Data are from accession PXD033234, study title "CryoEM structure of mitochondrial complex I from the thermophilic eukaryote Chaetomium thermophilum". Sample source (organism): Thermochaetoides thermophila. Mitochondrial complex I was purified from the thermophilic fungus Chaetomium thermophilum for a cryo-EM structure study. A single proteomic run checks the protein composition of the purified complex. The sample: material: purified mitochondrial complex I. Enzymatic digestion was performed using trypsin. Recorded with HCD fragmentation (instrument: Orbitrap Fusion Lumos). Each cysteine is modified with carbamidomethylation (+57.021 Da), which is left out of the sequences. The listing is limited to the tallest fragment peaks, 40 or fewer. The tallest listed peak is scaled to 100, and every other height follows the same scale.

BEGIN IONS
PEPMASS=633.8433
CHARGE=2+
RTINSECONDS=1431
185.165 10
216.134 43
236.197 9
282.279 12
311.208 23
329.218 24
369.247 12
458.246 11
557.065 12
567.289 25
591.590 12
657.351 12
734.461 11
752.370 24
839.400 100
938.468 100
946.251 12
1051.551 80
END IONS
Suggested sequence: SKLVSNAYAASR
Probability correct: 90%
Mods: none; Calculated mass: 1265.6728 Da; Explained intensity: 79%; Bond coverage: 5 of 11; Protein: Senescence domain-containing protein (CTHT_0037910, G0S883); Organism: Chaetomium thermophilum
Fragment assignments: 567.289 (y5); 752.370 (y7 +NA); 839.400 (y8 +S); 938.468 (y9 +V); 1051.551 (y10 +L); 216.134 (b2 +SK); 329.218 (b3 +L); 311.208 (b3-H2O)